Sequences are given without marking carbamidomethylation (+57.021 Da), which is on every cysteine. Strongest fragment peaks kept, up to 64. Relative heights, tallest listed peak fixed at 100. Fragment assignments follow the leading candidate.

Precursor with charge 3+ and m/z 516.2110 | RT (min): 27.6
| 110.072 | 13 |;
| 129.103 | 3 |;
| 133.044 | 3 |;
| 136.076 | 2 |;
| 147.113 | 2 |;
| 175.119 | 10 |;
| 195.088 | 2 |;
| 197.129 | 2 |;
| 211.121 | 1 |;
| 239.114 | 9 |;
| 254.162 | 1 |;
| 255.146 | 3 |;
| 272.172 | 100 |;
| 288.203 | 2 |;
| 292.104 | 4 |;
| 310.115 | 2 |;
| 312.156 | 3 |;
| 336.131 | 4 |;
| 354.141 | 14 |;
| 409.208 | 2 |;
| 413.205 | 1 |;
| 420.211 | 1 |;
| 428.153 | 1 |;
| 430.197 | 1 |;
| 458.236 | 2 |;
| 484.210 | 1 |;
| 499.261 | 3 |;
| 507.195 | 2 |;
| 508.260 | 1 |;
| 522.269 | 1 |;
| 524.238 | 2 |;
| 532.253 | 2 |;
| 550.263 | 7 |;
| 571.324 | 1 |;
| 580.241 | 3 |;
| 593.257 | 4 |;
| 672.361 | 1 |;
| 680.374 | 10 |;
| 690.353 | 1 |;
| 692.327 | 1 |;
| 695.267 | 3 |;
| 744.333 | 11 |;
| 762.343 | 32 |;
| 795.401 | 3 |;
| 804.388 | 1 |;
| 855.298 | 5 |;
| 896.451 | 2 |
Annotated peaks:
| m/z | ion |
|---|---|
| 147.113 | y1 +K |
| 420.211 | y4 +GTD |
| 580.241 | y5 +C |
| 695.267 | y6 +D |
| 855.298 | y7 +C |
| 428.153 | y7++ |
| 430.197 | b4 |
| 593.257 | b5 +Y |
| 692.327 | b6 +V |
| 129.103 | y1-H2O |
| 133.044 | imm(C(cam)) |
| 136.076 | imm(Y) |
Putative IDs:
* DKGEYVCDCGTDK (90%)
Calculated monoisotopic mass: 1545.6076 Da
Precursor mass error: +2.3 ppm
Explained intensity: 11%
Bonds covered: 7 of 12
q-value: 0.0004
Source protein: Titin (TTN, Q8WZ42)
Position in protein: 12654-12666
Species: Homo sapiens
Measured neutral mass: 1545.611 Da

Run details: Organism of origin: Homo sapiens. Sample details: run type: pooled QC; method: Q Exactive HF-X, label-free data-dependent acquisition, unfractionated. Proteolysis: trypsin. The fragmentation method was HCD.